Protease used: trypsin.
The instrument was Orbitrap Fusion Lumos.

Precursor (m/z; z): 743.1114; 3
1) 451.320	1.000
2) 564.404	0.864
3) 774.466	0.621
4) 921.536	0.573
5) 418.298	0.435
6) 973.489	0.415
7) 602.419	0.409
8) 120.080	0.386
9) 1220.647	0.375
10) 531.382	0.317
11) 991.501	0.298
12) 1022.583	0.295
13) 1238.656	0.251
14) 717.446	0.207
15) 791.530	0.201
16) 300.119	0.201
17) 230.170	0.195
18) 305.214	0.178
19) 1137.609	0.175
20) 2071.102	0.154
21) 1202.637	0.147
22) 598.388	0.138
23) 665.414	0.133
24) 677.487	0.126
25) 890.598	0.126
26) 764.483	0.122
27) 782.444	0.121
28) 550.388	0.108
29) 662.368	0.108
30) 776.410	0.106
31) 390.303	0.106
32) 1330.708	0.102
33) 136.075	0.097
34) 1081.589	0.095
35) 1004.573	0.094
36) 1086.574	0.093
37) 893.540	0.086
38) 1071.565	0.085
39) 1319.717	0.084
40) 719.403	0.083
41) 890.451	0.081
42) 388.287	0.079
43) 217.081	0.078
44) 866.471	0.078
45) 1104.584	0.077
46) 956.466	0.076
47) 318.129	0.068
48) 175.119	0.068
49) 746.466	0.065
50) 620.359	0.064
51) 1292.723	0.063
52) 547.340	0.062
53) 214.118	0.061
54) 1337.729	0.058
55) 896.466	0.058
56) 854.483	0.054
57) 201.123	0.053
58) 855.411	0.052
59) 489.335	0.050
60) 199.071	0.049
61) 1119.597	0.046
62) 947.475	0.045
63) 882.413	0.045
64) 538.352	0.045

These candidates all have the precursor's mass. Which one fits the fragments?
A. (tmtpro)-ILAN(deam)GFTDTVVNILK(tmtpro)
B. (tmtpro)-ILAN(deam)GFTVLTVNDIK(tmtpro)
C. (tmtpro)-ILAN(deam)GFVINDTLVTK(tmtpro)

Candidate A, (tmtpro)-ILAN(deam)GFTDTVVNILK(tmtpro). Ion types: b and y; matched: 15 for A, 9 for B and 7 for C.

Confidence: 99%
Fragment ions: y1 at 451.320, y2 at 564.404, y3 at 677.487, y4 at 791.530, y5 at 890.598, b1 at 418.298, b2 at 531.382, b3 at 602.419, b4 at 717.446, b5 at 774.466, b6 at 921.536, b7 at 1022.583, b8 at 1137.609, b9 at 1238.656, b10 at 1337.729, b7-H2O at 1004.573, b8-H2O at 1119.597, b9-H2O at 1220.647, b10-H2O at 1319.717, a1 at 390.303, a6 at 893.540, internal-TD-H2O at 199.071, internal-TV at 201.123, internal-VN at 214.118, internal-TD at 217.081, internal-TDT-H2O at 300.119, internal-TDT at 318.129, immonium F at 120.080, cleaved tag at 305.214